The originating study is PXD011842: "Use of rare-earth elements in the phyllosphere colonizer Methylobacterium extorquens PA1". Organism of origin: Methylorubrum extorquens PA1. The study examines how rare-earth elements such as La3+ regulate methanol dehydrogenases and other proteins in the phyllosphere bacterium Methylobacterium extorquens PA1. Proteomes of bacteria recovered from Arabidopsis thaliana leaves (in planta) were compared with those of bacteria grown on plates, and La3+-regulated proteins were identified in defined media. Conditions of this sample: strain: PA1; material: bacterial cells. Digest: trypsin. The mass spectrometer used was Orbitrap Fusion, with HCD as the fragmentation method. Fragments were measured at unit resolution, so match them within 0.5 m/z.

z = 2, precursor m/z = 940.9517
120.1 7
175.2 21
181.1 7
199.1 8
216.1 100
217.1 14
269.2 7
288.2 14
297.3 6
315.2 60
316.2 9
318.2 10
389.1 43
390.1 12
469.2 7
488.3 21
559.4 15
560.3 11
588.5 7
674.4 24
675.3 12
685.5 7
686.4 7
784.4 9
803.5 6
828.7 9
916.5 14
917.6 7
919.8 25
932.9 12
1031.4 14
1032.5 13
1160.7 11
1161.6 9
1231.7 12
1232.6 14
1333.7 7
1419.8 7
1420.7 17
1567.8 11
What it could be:
* SQVFSTAEDNQN(+0.98)AVTIR (very likely, 90%)
* SQVFSTAEDN(+0.98)QNAVTIR (long shot, 5%)
Chemical formula: C78H125N23O31
Theoretical neutral mass: 1879.8912 Da
Bonds covered: 13 of 16
Species: Methylorubrum extorquens
Measured neutral mass: 1879.889 Da
Peak labels (first sequence):
mz,ion
120.1,imm(F)
175.2,y(1)
199.1,b(2)-17
216.1,b(2)
288.2,y(2)
297.3,b(3)-18
315.2,b(3)
389.1,y(3)
390.1,y(3) M+1
488.3,y(4)
559.4,y(5)
674.4,y(6)
675.3,y(6) M+1
916.5,y(8)
917.6,y(8) M+1
1031.4,y(9)
1160.7,y(10)
1161.6,y(10) M+1
1231.7,y(11)
1419.8,y(13)